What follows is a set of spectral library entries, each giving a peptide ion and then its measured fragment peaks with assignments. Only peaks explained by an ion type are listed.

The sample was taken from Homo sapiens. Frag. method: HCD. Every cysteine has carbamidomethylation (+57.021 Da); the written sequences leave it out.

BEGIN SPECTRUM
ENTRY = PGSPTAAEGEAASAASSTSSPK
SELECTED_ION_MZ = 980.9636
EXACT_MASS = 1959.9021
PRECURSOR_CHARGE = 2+
#M/Z | norm. int. | Annotation
129.102 | 483 | y1-H2O+
147.113 | 241 | y1+
155.082 | 331 | b2+
224.104 | 110 | b3-H2O+
242.114 | 390 | b3+
244.166 | 870 | y2+
313.188 | 128 | y3-H2O+
331.198 | 238 | y3+
341.183 | 278 | internal PTAA
418.232 | 200 | y4+
422.204 | 247 | b5-H2O+
440.217 | 131 | b5+
470.226 | 114 | internal PTAAE
493.240 | 245 | b6-H2O+
511.252 | 327 | b6+
564.278 | 240 | b7-H2O+
582.294 | 410 | b7+
693.333 | 363 | y7+
711.334 | 322 | b8+
764.381 | 324 | y8+
835.418 | 289 | y9+
860.406 | 769 | y19++
897.400 | 319 | b10+
922.450 | 523 | y10+
971.949 | 369 | prec-H2O++
972.451 | 580 | prec-NH3++
993.483 | 408 | y11+
1039.462 | 110 | b12+
1064.519 | 460 | y12+
1193.564 | 132 | y13+
1250.589 | 999 | y14+
1379.639 | 757 | y15+
1450.673 | 717 | y16+
END SPECTRUM
Conf.: confident